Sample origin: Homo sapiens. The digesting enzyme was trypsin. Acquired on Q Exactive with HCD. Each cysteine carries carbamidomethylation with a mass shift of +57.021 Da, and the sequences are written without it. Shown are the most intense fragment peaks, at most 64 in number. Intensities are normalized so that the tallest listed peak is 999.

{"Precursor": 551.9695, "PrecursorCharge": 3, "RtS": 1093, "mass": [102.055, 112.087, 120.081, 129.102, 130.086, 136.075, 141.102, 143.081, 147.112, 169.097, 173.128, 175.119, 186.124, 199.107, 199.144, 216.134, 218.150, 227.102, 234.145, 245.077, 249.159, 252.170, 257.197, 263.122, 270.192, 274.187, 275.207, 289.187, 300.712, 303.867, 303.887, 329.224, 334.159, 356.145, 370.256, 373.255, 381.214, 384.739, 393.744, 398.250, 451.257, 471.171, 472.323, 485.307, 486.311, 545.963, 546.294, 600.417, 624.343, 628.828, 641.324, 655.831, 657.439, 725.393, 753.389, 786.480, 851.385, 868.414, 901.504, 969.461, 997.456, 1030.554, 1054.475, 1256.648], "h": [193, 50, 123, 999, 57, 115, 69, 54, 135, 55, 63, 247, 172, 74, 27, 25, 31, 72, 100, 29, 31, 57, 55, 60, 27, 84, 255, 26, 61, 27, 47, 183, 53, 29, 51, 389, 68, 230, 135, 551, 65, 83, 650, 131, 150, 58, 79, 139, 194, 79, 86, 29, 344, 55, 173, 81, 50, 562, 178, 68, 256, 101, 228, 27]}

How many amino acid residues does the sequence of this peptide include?
Number of residues: 14.

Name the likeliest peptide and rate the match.
1. RIQPEEDEGKVVVR | 0.99

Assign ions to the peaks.
y1 (175.12), y2 (274.19), y3 (373.26), y4 (472.32), y5 (600.42), y5(2+) (300.71), y6 (657.44), y6(2+) (329.22), y7 (786.48), y7(2+) (393.74), y8 (901.50), y8(2+) (451.26), y9 (1030.55), y11 (1256.65), y11(2+) (628.83), b2 (270.19), b3 (398.25), b5 (624.34), b6 (753.39), b7 (868.41), b8 (997.46), b9 (1054.48), b11(2+) (641.32), y7-H2O(2+) (384.74), b7-NH3 (851.39), a3 (370.26), a6 (725.39), a8 (969.46), precursor-H2O(3+) (545.96), precursor-NH3(3+) (546.29), GK internal (186.12), PE-CO internal (199.11), VV internal (199.14), PE internal (227.10), ED internal (245.08), PEE internal (356.15), PEED internal (471.17), imm(E) (102.06), imm(R-NH3) (112.09)